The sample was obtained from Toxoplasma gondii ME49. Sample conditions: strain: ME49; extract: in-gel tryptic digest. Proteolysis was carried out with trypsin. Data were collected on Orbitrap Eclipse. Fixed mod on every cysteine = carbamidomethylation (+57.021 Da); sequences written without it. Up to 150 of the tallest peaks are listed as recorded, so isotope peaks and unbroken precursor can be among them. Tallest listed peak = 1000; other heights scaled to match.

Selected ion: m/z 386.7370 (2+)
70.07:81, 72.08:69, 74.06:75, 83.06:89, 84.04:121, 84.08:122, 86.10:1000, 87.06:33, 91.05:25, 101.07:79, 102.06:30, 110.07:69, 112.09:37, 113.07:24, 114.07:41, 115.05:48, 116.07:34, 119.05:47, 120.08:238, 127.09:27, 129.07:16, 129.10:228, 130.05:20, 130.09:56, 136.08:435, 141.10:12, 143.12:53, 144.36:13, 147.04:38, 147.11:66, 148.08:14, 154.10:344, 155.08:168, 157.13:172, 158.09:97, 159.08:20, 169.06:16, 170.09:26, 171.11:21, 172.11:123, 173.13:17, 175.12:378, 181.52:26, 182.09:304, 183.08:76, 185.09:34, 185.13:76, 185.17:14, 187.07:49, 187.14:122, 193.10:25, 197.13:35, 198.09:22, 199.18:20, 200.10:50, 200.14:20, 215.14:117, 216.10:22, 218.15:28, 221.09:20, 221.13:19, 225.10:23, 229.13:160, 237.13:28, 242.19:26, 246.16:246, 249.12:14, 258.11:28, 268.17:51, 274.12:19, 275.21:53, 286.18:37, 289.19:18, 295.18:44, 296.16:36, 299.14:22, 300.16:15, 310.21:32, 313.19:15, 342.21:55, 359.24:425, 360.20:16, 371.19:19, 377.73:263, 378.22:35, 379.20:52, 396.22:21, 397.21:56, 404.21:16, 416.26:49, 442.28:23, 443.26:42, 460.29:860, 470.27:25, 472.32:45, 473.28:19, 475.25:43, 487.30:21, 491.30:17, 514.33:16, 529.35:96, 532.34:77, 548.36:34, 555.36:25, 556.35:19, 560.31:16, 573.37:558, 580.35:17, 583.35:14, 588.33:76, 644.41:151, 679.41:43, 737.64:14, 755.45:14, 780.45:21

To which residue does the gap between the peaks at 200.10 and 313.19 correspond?
Peak-to-peak difference 113.09; matches leucine or isoleucine (L/I), residue mass 113.08.

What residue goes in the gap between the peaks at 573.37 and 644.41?
gap=71.04; residue=alanine (A); residue mass=71.04

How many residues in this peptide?
7 amino acid residues.

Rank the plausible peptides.
QAITLAR
Certainty: 0.99

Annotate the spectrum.
175.12 is y(1); 246.16 is y(2); 359.24 is y(3); 460.29 is y(4); 573.37 is y(5); 644.41 is y(6); 200.10 is b(2); 313.19 is b(3); 158.09 is y(1)-17; 229.13 is y(2)-17; 342.21 is y(3)-17; 442.28 is y(4)-18; 443.26 is y(4)-17; 555.36 is y(5)-18; 556.35 is y(5)-17; 182.09 is b(2)-18; 183.08 is b(2)-17; 295.18 is b(3)-18; 296.16 is b(3)-17; 396.22 is b(4)-18; 397.21 is b(4)-17; 580.35 is b(6)-18; 101.07 is a(1); 172.11 is a(2); 377.73 is prec-18^2+; 157.13 is int AI-28; 185.13 is int AI; 187.14 is int IT-28; 197.13 is int IT-18; 215.14 is int IT; 268.17 is int AIT-18; 286.18 is int AIT; 74.06 is immonium T; 84.04 is immonium Q-17; 86.10 is immonium L/I; 112.09 is immonium R-17

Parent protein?
Delta-aminolevulinic acid dehydratase (PBGS, S8F7E9), residues 470 to 476.

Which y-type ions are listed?
y1, y2, y3, y4, y5 and y6.

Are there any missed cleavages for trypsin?
Zero missed sites.

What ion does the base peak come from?
The peak at m/z 86.10 comes from immonium L/I, that is, the immonium ion of leucine or isoleucine.